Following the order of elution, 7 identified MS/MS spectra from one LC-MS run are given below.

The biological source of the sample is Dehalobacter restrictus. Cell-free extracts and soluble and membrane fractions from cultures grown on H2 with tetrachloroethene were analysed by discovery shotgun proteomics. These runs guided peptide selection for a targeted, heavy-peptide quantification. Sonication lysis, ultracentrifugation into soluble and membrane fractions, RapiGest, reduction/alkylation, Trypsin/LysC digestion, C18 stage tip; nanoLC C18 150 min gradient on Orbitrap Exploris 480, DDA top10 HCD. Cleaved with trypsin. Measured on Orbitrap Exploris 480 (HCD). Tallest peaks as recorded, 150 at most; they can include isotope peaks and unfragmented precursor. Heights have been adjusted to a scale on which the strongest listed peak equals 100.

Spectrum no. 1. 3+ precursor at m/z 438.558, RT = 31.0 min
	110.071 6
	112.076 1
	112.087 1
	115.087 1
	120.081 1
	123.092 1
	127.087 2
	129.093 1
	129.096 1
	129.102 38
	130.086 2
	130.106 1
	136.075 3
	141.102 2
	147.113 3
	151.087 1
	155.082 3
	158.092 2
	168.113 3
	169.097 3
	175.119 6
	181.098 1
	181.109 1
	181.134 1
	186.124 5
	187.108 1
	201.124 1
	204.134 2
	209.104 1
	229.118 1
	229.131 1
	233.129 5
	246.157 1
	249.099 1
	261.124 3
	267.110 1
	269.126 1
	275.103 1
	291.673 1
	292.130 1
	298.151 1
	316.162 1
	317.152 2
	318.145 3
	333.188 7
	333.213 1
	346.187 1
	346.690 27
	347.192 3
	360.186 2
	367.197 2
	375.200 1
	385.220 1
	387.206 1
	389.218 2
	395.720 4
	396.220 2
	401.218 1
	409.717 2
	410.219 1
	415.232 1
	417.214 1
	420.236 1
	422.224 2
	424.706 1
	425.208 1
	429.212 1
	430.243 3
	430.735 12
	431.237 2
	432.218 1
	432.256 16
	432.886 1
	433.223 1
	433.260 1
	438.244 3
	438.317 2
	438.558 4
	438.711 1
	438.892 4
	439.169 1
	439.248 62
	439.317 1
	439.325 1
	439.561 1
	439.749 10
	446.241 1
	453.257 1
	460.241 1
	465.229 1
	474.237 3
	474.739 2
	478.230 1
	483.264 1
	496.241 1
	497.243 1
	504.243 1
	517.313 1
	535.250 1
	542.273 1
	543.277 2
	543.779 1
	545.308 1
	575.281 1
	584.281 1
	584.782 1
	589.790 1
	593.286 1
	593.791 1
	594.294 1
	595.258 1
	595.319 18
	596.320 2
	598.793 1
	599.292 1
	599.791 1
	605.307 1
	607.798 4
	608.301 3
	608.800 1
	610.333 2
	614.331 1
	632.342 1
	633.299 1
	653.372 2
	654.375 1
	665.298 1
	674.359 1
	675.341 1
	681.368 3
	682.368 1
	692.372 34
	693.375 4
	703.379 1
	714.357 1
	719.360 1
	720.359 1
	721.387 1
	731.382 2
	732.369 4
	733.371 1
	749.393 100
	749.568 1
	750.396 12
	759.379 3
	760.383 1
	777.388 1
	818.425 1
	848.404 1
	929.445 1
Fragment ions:
| m/z | ion |
|---|---|
| 110.071 | imm. H |
| 112.087 | imm. R-NH3 |
| 129.102 | y1-H2O |
| 130.086 | y1-NH3 |
| 130.106 | y1-H2O iso1 |
| 136.075 | imm. Y |
| 147.113 | y1 |
| 187.108 | y2-NH3 |
| 201.124 | a2 |
| 204.134 | y2 |
| 229.118 | b2 |
| 233.129 | b4-NH3²⁺ |
| 317.152 | y5²⁺ |
| 367.197 | y3 |
| 385.220 | b3 |
| 409.717 | b7²⁺ |
| 410.219 | b7²⁺ iso1 |
| 432.886 | precursor-NH3³⁺ |
| 433.223 | precursor-NH3³⁺ iso1 |
| 438.558 | precursor³⁺ |
| 438.892 | precursor³⁺ iso1 |
| 465.229 | y8²⁺ |
| 474.237 | b8²⁺ |
| 474.739 | b8²⁺ iso1 |
| 478.230 | y4-H2O |
| 496.241 | y4 |
| 497.243 | y4 iso1 |
| 543.277 | y9²⁺ |
| 543.779 | y9²⁺ iso1 |
| 575.281 | b10-H2O²⁺ |
| 584.281 | b10²⁺ |
| 584.782 | b10²⁺ iso1 |
| 598.793 | y10-H2O²⁺ |
| 599.292 | y10-NH3²⁺ |
| 599.791 | y10-NH3²⁺ iso1 |
| 607.798 | y10²⁺ |
| 608.301 | y10²⁺ iso1 |
| 608.800 | y10²⁺ iso2 |
| 610.333 | b5 |
| 633.299 | y5 |
| 653.372 | a6 |
| 654.375 | a6 iso1 |
| 681.368 | b6 |
| 682.368 | b6 iso1 |
| 818.425 | b7 |
| 929.445 | y8 |
Candidates: {"VERPQAHEYGK": "90%"}
PTMs: none
Protein match: GMP synthase [glutamine-hydrolyzing] (guaA, A0A857DLK2)
Likely co-fragmented peptide: KGPYVSAR, 2+, precursor 439.25. Ions: y1 175.119, b2 186.124, y2 246.157, y3 333.188, y4 432.256, b4 446.241, b5 545.308, y5 595.319, b6 632.342, y6 692.372, b7 703.379, y7 749.393

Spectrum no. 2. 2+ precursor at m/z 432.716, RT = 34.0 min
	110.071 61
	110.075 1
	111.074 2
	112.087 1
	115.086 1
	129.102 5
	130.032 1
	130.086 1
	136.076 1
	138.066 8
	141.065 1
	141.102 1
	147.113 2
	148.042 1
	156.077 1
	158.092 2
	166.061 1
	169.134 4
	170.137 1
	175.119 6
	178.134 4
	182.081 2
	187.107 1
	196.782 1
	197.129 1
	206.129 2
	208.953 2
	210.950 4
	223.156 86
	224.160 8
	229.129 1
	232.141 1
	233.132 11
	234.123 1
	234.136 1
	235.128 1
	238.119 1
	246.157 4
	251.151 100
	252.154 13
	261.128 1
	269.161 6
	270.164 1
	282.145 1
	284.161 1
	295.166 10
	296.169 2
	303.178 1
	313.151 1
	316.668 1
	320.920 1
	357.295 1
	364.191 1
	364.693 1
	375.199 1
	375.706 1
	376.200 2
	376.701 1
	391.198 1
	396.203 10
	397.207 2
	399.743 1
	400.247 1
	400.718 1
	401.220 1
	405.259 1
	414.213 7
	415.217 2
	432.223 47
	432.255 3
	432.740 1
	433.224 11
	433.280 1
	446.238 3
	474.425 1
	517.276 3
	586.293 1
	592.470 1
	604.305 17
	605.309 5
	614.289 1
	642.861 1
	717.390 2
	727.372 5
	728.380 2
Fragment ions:
| m/z | ion |
|---|---|
| 112.087 | imm. R-NH3 |
| 158.092 | y1-NH3 |
| 175.119 | y1 |
| 197.129 | b2-CH4SO |
| 229.129 | y2-NH3 |
| 233.132 | a2 |
| 234.136 | a2 iso1 |
| 246.157 | y2 |
| 261.128 | b2 |
| 284.161 | b3-CH4SO |
| 375.199 | y3 |
| 400.718 | precursor-CH4SO²⁺ |
| 446.238 | y4 |
| 517.276 | y5 |
| 586.293 | y6-H2O |
| 604.305 | y6 |
| 605.309 | y6 iso1 |
| 717.390 | y7 |
Candidates: {"M[+15.9949]ISAAEAR": "90%"}
PTMs: oxidation on M1
Protein match: Trigger factor (tig, A0A857DJN7)

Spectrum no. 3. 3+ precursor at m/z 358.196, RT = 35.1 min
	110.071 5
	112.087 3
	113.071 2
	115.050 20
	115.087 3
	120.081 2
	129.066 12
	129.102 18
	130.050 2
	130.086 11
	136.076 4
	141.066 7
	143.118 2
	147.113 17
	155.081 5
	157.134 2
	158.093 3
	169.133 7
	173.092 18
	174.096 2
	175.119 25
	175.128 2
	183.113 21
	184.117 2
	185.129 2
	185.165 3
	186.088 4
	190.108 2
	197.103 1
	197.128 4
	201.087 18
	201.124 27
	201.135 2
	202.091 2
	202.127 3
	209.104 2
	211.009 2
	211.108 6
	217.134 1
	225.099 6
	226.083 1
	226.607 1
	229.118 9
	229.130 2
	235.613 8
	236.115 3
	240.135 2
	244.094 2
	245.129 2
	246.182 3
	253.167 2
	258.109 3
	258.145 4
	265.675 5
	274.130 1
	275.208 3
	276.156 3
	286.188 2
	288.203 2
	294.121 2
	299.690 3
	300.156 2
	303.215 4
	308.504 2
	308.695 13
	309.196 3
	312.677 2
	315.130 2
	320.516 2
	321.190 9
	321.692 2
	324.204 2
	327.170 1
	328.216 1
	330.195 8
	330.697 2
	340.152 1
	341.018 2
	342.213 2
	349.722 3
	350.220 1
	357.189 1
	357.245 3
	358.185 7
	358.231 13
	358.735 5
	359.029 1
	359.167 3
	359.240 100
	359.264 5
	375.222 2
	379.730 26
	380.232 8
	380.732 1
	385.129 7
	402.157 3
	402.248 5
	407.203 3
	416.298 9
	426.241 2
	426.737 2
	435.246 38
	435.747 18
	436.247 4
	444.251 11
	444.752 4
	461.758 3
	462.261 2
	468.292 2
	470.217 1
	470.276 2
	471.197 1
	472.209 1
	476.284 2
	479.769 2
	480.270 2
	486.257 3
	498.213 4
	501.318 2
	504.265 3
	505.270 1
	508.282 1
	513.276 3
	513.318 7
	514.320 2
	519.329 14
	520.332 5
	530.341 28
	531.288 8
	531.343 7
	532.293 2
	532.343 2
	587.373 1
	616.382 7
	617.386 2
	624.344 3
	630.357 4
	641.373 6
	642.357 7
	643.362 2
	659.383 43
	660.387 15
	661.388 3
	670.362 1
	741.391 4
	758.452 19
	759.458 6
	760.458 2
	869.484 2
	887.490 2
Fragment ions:
| m/z | ion |
|---|---|
| 112.087 | imm. R-NH3 |
| 115.050 | b2 |
| 129.066 | int(GA) |
| 129.102 | y1-H2O |
| 130.086 | y1-NH3 |
| 147.113 | y1 |
| 158.093 | a3 |
| 173.092 | int(AE-CO) |
| 174.096 | int(AE-CO) iso1 |
| 186.088 | b3 |
| 201.087 | int(AE) |
| 201.124 | int(EV-CO) |
| 202.091 | int(AE) iso1 |
| 202.127 | int(EV-CO) iso1 |
| 211.108 | int(EV-H2O) |
| 226.083 | int(EN-H2O) |
| 229.118 | int(EV) |
| 244.094 | int(EN) |
| 258.109 | int(GAE) |
| 265.675 | y4²⁺ |
| 286.188 | y2-NH3 |
| 300.156 | int(AEV) |
| 303.215 | y2 |
| 315.130 | b4 |
| 321.190 | y5-H2O²⁺ |
| 321.692 | y5-H2O²⁺ iso1 |
| 330.195 | y5²⁺ |
| 330.697 | y5²⁺ iso1 |
| 379.730 | y6²⁺ |
| 380.232 | y6²⁺ iso1 |
| 380.732 | y6²⁺ iso2 |
| 416.298 | y3 |
| 435.246 | y7-H2O²⁺ |
| 435.747 | y7-H2O²⁺ iso1 |
| 436.247 | y7-H2O²⁺ iso2 |
| 444.251 | y7²⁺ |
| 444.752 | y7²⁺ iso1 |
| 479.769 | y8²⁺ |
| 480.270 | y8²⁺ iso1 |
| 508.282 | y9²⁺ |
| 513.276 | int(ENLR) |
| 513.318 | y4-NH3 |
| 514.320 | y4-NH3 iso1 |
| 530.341 | y4 |
| 531.343 | y4 iso1 |
| 532.343 | y4 iso2 |
| 641.373 | y5-H2O |
| 642.357 | y5-NH3 |
| 643.362 | y5-NH3 iso1 |
| 659.383 | y5 |
| 660.387 | y5 iso1 |
| 661.388 | y5 iso2 |
| 758.452 | y6 |
| 759.458 | y6 iso1 |
| 760.458 | y6 iso2 |
| 869.484 | y7-H2O |
| 887.490 | y7 |
Candidates: {"GGAEVENLRK": "99%"}
PTMs: none
Protein match: Small ribosomal subunit protein uS3 (rpsC, A0A857DEF4)

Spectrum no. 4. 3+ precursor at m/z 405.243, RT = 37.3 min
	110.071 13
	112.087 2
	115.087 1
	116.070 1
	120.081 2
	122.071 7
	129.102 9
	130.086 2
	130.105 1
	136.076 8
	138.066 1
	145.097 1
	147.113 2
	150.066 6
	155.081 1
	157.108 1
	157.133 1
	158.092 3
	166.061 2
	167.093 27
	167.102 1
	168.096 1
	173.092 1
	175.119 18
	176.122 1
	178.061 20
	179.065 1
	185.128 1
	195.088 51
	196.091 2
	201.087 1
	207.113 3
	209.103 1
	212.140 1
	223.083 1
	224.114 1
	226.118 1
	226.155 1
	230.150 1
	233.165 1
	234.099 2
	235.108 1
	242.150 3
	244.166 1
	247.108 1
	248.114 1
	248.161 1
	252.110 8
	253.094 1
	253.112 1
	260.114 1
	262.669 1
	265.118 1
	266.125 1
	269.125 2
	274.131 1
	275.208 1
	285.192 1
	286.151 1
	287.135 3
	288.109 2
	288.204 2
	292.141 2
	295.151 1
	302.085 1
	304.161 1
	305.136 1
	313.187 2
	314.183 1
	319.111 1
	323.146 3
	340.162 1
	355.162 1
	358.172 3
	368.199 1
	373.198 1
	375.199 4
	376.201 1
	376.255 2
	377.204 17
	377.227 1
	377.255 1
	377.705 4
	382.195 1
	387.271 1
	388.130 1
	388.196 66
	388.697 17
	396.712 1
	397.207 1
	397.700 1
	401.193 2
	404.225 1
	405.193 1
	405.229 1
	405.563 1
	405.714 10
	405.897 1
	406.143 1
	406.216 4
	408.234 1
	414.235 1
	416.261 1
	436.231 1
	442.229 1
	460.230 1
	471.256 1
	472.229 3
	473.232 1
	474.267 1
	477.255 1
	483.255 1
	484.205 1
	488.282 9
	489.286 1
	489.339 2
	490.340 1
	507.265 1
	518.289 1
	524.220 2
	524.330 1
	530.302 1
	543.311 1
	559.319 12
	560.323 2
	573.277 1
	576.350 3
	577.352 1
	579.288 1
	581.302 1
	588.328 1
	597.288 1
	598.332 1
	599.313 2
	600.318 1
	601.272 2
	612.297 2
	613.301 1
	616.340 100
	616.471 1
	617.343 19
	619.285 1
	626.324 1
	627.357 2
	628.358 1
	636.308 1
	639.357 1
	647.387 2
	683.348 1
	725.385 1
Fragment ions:
| m/z | ion |
|---|---|
| 129.102 | y1-H2O |
| 130.086 | y1-NH3 |
| 130.105 | y1-H2O iso1 |
| 147.113 | y1 |
| 226.155 | b2 |
| 275.208 | y2 |
| 376.255 | y3 |
| 483.255 | b5 |
| 489.339 | y4 |
| 490.340 | y4 iso1 |
| 543.311 | y10²⁺ |
| 612.297 | b6 |
| 613.301 | b6 iso1 |
| 725.385 | b7 |
Candidates: {"KPGAEELITKK": "90%"}
PTMs: none
Protein match: Nucleotidase (GQ588_03055, A0A857DEK4)

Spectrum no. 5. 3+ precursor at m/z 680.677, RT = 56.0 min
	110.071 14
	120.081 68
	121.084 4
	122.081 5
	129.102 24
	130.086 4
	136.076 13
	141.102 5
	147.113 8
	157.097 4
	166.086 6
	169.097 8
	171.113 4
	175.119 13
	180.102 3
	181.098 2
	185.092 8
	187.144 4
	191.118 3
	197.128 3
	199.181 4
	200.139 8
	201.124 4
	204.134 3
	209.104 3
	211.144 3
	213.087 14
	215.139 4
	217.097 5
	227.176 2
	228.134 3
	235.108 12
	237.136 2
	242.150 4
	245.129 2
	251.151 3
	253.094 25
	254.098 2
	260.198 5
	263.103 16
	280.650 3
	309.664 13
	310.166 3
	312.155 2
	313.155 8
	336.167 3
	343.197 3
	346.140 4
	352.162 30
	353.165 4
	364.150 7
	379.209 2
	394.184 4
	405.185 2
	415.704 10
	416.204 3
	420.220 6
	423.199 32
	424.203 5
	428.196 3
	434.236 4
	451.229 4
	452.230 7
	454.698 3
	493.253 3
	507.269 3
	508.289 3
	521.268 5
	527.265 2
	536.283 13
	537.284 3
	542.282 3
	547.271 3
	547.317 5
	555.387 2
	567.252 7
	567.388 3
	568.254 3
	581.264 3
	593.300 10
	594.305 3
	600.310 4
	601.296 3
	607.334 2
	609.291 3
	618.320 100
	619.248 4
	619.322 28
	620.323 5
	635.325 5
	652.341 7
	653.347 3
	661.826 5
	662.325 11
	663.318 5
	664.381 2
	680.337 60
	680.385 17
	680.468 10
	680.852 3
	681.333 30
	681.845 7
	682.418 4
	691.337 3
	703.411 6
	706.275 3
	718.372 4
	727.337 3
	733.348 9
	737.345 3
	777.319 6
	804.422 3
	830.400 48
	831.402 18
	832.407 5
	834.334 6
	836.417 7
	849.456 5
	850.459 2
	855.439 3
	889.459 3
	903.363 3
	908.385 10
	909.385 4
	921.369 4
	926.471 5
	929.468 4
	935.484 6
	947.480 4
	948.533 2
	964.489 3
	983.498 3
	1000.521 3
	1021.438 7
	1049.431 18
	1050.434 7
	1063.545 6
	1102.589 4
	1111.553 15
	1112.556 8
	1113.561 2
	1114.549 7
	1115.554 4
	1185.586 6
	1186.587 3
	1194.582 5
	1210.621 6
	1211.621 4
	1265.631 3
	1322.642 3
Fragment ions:
| m/z | ion |
|---|---|
| 110.071 | imm. H |
| 120.081 | imm. F |
| 121.084 | imm. F iso1 |
| 175.119 | y1 |
| 185.092 | int(PD-CO) |
| 187.144 | int(TL-CO) |
| 197.128 | int(VP) |
| 200.139 | int(QV-CO) |
| 209.104 | int(HA) |
| 213.087 | int(PD) |
| 215.139 | int(TL) |
| 228.134 | int(QV) |
| 235.108 | a2 |
| 242.150 | int(LQ) |
| 251.151 | int(IH) |
| 263.103 | b2 |
| 309.664 | y6²⁺ |
| 310.166 | y6²⁺ iso1 |
| 312.155 | int(VPD) |
| 343.197 | int(TLQ) |
| 346.140 | b3-H2O |
| 364.150 | b3 |
| 379.209 | int(QIH) |
| 394.184 | int(HAGQ) |
| 415.704 | y8²⁺ |
| 416.204 | y8²⁺ iso1 |
| 420.220 | y4 |
| 521.268 | y5 |
| 547.271 | b10-H2O²⁺ |
| 593.300 | y12²⁺ |
| 600.310 | y6-H2O |
| 601.296 | y6-NH3 |
| 618.320 | y6 |
| 619.322 | y6 iso1 |
| 620.323 | y6 iso2 |
| 661.826 | y13²⁺ |
| 718.372 | b6 |
| 733.348 | y7 |
| 830.400 | y8 |
| 831.402 | y8 iso1 |
| 832.407 | y8 iso2 |
| 855.439 | b7 |
| 889.459 | y17²⁺ |
| 926.471 | b8 |
| 929.468 | y9 |
| 983.498 | b9 |
| 1111.553 | b10 |
| 1112.556 | b10 iso1 |
| 1113.561 | b10 iso2 |
| 1114.549 | y11 |
| 1115.554 | y11 iso1 |
| 1185.586 | y12 |
| 1186.587 | y12 iso1 |
| 1210.621 | b11 |
| 1211.621 | b11 iso1 |
| 1322.642 | y13 |
Candidates: {"FDTLQIHAGQVPDPTTGSR": "99%"}
PTMs: none
Protein match: Aminotransferase class I/II-fold pyridoxal phosphate-dependent enzyme (GQ588_12565, A0A857DL09)

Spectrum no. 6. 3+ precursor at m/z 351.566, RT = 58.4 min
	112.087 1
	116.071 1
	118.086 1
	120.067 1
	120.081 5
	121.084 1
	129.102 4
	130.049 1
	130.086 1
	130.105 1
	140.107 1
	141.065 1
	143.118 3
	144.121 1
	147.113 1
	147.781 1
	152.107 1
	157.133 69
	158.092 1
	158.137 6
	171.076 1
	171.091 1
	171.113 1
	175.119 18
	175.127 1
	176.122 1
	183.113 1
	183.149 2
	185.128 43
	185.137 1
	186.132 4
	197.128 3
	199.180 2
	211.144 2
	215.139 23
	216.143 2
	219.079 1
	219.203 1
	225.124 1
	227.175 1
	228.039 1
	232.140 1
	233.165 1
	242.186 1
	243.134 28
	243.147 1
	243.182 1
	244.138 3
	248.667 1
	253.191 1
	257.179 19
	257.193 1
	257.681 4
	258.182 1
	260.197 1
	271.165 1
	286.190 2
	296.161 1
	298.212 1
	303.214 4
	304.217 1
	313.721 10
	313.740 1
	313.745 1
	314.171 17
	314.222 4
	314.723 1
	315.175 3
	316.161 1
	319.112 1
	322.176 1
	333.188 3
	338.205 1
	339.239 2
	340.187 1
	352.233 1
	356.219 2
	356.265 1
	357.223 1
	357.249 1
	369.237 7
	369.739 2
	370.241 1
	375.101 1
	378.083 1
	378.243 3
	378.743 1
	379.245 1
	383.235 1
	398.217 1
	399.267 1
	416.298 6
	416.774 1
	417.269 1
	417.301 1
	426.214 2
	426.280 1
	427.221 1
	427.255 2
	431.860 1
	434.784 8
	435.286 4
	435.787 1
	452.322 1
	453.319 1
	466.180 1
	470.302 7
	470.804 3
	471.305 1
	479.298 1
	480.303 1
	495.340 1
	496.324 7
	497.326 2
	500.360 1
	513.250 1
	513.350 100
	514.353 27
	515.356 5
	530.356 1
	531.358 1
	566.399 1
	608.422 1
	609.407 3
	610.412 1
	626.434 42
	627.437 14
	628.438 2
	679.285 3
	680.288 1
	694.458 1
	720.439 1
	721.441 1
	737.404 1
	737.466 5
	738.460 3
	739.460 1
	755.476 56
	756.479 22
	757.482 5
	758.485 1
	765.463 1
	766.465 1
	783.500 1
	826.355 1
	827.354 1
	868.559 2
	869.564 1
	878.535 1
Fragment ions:
| m/z | ion |
|---|---|
| 112.087 | imm. R-NH3 |
| 157.133 | a2 |
| 158.092 | y1-NH3 |
| 158.137 | a2 iso1 |
| 175.119 | y1 |
| 176.122 | y1 iso1 |
| 183.149 | int(LP-CO) |
| 185.128 | b2 |
| 186.132 | b2 iso1 |
| 211.144 | int(LP) |
| 215.139 | int(LE-CO) |
| 216.143 | int(LE-CO) iso1 |
| 225.124 | int(LE-H2O) |
| 242.186 | int(LK) |
| 243.134 | int(LE) |
| 244.138 | int(LE) iso1 |
| 248.667 | y4-NH3²⁺ |
| 257.179 | y4²⁺ |
| 257.681 | y4²⁺ iso1 |
| 258.182 | y4²⁺ iso2 |
| 286.190 | y2-NH3 |
| 296.161 | int(ALE-H2O) |
| 298.212 | b3 |
| 303.214 | y2 |
| 304.217 | y2 iso1 |
| 313.721 | y5²⁺ |
| 314.171 | int(ALE) |
| 315.175 | int(ALE) iso1 |
| 322.176 | int(ELP-H2O) |
| 338.205 | int(LEL-H2O) |
| 339.239 | int(PLK) |
| 340.187 | int(ELP) |
| 356.219 | int(LEL) |
| 357.223 | int(LEL) iso1 |
| 369.237 | y6-H2O²⁺ |
| 369.739 | y6-H2O²⁺ iso1 |
| 370.241 | y6-H2O²⁺ iso2 |
| 378.243 | y6²⁺ |
| 378.743 | y6²⁺ iso1 |
| 379.245 | y6²⁺ iso2 |
| 399.267 | y3-NH3 |
| 416.298 | y3 |
| 417.301 | y3 iso1 |
| 427.255 | b4 |
| 434.784 | y7²⁺ |
| 435.286 | y7²⁺ iso1 |
| 435.787 | y7²⁺ iso2 |
| 452.322 | int(LPLK) |
| 470.302 | y8²⁺ |
| 470.804 | y8²⁺ iso1 |
| 471.305 | y8²⁺ iso2 |
| 495.340 | y4-H2O |
| 496.324 | y4-NH3 |
| 497.326 | y4-NH3 iso1 |
| 513.350 | y4 |
| 514.353 | y4 iso1 |
| 515.356 | y4 iso2 |
| 609.407 | y5-NH3 |
| 610.412 | y5-NH3 iso1 |
| 626.434 | y5 |
| 627.437 | y5 iso1 |
| 628.438 | y5 iso2 |
| 737.466 | y6-H2O |
| 755.476 | y6 |
| 756.479 | y6 iso1 |
| 757.482 | y6 iso2 |
| 758.485 | y6 iso3 |
| 868.559 | y7 |
| 869.564 | y7 iso1 |
Candidates: {"IALELPLKR": "99%"}
PTMs: none
Protein match: Lysine--tRNA ligase (lysS, A0A857DGK2)

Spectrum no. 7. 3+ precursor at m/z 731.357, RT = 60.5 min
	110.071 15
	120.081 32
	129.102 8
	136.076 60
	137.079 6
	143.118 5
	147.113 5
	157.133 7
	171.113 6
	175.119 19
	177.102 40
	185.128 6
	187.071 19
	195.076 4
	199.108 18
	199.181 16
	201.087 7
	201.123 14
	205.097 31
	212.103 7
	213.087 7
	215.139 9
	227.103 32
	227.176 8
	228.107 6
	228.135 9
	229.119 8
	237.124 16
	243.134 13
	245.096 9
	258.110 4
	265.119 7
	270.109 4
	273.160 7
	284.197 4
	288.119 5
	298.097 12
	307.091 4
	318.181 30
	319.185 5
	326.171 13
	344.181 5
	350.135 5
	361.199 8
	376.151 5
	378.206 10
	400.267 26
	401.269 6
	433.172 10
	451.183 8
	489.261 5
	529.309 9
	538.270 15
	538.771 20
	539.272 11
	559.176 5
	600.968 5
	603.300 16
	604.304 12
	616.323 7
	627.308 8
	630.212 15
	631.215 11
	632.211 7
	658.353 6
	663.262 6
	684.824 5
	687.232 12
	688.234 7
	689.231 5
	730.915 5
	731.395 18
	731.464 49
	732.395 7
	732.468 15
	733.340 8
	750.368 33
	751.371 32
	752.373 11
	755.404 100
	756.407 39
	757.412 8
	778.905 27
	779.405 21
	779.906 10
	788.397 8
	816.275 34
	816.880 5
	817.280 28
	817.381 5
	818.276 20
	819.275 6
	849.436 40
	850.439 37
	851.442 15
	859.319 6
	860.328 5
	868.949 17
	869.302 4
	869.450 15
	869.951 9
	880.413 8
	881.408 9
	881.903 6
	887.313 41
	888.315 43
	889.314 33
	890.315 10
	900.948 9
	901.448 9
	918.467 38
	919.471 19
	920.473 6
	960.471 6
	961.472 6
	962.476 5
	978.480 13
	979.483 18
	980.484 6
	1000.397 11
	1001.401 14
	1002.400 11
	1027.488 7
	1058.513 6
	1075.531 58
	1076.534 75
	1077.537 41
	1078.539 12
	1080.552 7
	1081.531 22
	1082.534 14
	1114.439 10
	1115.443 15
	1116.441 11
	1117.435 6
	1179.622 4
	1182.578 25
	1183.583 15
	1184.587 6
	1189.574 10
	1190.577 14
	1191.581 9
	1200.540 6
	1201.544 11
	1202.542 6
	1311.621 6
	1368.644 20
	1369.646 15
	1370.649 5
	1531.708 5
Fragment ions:
| m/z | ion |
|---|---|
| 120.081 | imm. F |
| 129.102 | y1-H2O |
| 136.076 | imm. Y |
| 137.079 | imm. Y iso1 |
| 147.113 | y1 |
| 177.102 | a2 |
| 205.097 | b2 |
| 270.109 | int(GET-H2O) |
| 288.119 | int(GET) |
| 318.181 | b3 |
| 319.185 | b3 iso1 |
| 326.171 | int(IET-H2O) |
| 344.181 | int(IET) |
| 350.135 | int(YGE) |
| 378.206 | y6²⁺ |
| 400.267 | y3 |
| 401.269 | y3 iso1 |
| 451.183 | int(ETYG) |
| 529.309 | y4 |
| 658.353 | y5 |
| 684.824 | y11²⁺ |
| 755.404 | y6 |
| 756.407 | y6 iso1 |
| 757.412 | y6 iso2 |
| 816.880 | y13²⁺ |
| 817.381 | y13²⁺ iso1 |
| 881.408 | y14²⁺ |
| 881.903 | y14²⁺ iso1 |
| 918.467 | y7 |
| 919.471 | y7 iso1 |
| 920.473 | y7 iso2 |
| 1081.531 | y8 |
| 1082.534 | y8 iso1 |
| 1182.578 | y9 |
| 1183.583 | y9 iso1 |
| 1184.587 | y9 iso2 |
| 1311.621 | y10 |
| 1368.644 | y11 |
| 1369.646 | y11 iso1 |
| 1370.649 | y11 iso2 |
| 1531.708 | y12 |
Candidates: {"GFIIETYGETYYPEEPRK": "99%"}
PTMs: none
Protein match: DNA topoisomerase 1 (topA, A0A857DIM6)
Likely co-fragmented peptide: HC[+57.0215]C[+57.0215]TAGEALNPEVFNQWR, 3+, precursor 730.33. Ions: y1 175.119, b2 298.097, y2 361.199, b4 559.176, y4 603.300, b5 630.212, b6 687.232, y5 750.368, b7 816.275, y6 849.436, b8 887.313, y7 978.480, b9 1000.397, y8 1075.531, b10 1114.439, y9 1189.574